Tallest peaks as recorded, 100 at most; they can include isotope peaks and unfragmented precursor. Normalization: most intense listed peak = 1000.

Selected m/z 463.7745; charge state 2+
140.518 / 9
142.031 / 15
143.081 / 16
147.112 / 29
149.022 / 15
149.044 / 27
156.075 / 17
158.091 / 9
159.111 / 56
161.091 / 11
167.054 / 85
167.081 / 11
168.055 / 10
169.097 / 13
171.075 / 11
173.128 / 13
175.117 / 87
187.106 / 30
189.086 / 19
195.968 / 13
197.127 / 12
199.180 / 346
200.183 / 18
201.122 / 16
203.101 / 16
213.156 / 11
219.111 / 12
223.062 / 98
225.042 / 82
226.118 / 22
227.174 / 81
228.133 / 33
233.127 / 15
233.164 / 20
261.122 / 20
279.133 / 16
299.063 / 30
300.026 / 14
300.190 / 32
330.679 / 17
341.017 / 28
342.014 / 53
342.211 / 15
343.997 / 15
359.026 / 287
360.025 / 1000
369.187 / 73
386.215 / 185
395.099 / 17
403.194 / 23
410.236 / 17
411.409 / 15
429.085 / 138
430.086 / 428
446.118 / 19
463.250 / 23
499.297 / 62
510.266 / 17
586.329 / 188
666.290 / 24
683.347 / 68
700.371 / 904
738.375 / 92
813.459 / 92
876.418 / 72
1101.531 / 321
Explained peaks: 700.371 is y6; 199.180 is a2; 586.329 is y5; 386.215 is y3; 813.459 is y7; 175.117 is y1; 227.174 is b2; 369.187 is y3-17; 683.347 is y6-17; 499.297 is y4; 200.183 is a2 M+1; 410.236 is b4-18; 158.091 is y1-17
Best hit: IINSLPNR [confident, 99%]
Mods: none; Formula: C40H71N13O12; Monoisotopic mass: 925.5345 Da; Bonds covered: 6 of 7; Protein's organism: Homo sapiens; Neutral mass: 925.534 Da; Peptide ends: one end was not made by the enzyme

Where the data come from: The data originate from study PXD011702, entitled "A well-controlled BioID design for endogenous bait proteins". Derived from Homo sapiens. The sample: strain: HCT116; material: cells; treatment: doxorubicin and biotin; dose: doxorubicin 1 µM; biotin 50 µM; time: 24 h; medium: McCoy's 5A with dialyzed FBS; extract: streptavidin enrichment of biotinylated proteins. Digested with trypsin. Spectra were acquired on Q Exactive. Multiply charged fragments may be listed at their singly charged m/z, since the data were charge-deconvoluted.